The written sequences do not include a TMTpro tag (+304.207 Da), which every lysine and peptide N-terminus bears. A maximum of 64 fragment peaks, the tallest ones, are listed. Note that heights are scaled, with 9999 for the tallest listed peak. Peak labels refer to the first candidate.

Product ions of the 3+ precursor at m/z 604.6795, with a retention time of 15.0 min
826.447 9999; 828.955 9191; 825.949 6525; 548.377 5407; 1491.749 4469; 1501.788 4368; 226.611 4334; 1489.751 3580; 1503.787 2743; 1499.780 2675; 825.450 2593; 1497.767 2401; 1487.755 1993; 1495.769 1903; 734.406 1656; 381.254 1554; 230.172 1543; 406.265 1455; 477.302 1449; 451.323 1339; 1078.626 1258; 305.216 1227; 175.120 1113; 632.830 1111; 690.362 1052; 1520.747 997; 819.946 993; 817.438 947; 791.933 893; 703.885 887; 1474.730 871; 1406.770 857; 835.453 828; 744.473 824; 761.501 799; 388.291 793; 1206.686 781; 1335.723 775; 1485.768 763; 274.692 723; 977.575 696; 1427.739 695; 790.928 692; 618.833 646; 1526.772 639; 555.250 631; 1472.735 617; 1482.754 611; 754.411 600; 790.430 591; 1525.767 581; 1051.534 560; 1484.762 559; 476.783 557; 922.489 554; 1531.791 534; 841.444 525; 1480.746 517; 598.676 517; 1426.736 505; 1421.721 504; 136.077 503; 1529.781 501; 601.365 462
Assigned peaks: 451.323 y1; 548.377 y2; 274.692 y2 2+; 761.501 y4; 381.254 y4 2+; 977.575 y6; 1078.626 y7; 1206.686 y8; 1335.723 y9; 1406.770 y10; 703.885 y10 2+; 406.265 b1; 477.302 b2; 734.406 b4; 835.453 b5; 922.489 b6; 1051.534 b7; 632.830 b9 2+; 744.473 y4-NH3; 817.438 b5-H2O; 598.676 parent-H2O 3+; 305.216 whole tag
Ranking: {"TAEQTSEGRPK": "firm"}
Molecular formula: C64[13C]14H132N18[15N]4O26
Calculated monoisotopic mass: 1811.0034 Da
Matched intensity: 25%
Bonds covered: 9 of 10
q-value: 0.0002
Protein: Protein cordon-bleu (Cobl, Q5NBX1)
Protein's organism: Mus musculus
Order not shown by the fragments: G8-R9

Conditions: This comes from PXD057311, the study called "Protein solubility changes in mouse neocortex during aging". The origin of the sample is Mus musculus. The sample: run type: fraction series; material: neocortex; fraction: basic pH fraction 54. Protease for the digest: trypsin. Run on Orbitrap Exploris 480, fragmented with HCD.